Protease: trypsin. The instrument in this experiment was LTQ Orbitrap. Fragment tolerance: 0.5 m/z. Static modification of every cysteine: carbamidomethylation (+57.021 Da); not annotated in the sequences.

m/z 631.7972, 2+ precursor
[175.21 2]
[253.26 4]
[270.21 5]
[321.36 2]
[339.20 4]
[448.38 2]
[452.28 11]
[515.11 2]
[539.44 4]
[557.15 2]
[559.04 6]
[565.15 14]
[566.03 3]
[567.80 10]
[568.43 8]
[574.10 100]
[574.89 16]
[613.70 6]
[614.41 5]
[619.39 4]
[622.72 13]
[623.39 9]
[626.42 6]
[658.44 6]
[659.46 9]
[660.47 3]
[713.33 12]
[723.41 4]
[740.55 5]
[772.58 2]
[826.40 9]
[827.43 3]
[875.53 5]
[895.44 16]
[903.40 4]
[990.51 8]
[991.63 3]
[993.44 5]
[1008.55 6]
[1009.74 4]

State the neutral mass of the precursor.
Mass (neutral) 1261.580 Da, computed as (m/z − 1.00728) × 2.

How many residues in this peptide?
10 residues long.

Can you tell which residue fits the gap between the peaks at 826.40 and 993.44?
Between the peaks lies a gap of 167.04, matching serine (S) with phosphorylation, for which the residue mass is 167.00.

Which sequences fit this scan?
RLS[Phospho]ISSNYSR (prob. 0.98)

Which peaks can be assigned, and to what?
175.21: y1 +R, 713.33: y6, 826.40: y7 +I, 993.44: y8 +S[Phospho], 270.21: b2 +RL, 895.44: y8-H3PO4, 448.38: y8-H3PO4(2+), 1008.55: y9-H3PO4, 253.26: b2-NH3, 339.20: b3-H3PO4, 452.28: b4-H3PO4, 539.44: b5-H3PO4, 619.39: b5-H2O, 626.42: b6-H3PO4, 740.55: b7-H3PO4, 903.40: b8-H3PO4, 990.51: b9-H3PO4, 622.72: precursor-H2O(2+), 827.43: y7 isotope, 991.63: b9-H3PO4 isotope, 1009.74: y9-H3PO4 isotope

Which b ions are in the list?
b2.